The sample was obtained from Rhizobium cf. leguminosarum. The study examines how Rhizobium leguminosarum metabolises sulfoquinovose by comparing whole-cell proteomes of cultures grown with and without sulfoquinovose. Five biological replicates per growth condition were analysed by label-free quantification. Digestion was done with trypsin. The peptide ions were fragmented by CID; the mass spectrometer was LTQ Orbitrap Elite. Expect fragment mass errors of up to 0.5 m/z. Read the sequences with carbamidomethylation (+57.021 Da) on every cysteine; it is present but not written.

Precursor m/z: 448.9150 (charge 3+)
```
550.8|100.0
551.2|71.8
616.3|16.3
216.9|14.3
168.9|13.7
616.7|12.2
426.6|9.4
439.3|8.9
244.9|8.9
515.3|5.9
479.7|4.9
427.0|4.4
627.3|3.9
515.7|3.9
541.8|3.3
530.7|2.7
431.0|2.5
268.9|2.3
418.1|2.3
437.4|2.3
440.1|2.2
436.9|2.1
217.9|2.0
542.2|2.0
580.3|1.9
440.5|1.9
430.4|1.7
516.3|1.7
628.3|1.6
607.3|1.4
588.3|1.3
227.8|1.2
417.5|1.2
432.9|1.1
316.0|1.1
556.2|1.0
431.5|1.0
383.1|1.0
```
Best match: LMAATQRPITDK
Posterior probability: 90%
Modified residues: none; Cleavages seen: 4 of 11; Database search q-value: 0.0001; Observed mass: 1343.723 Da; Residues whose order the peaks leave open: T5-K12
Marked peaks:
479.7 → y8^2
515.3 → y9^2 +A
550.8 → y10^2 +A
616.7 → y11^2 +M
244.9 → b2 or b5^2
426.6 → b8-H2O^2 or b8-NH3^2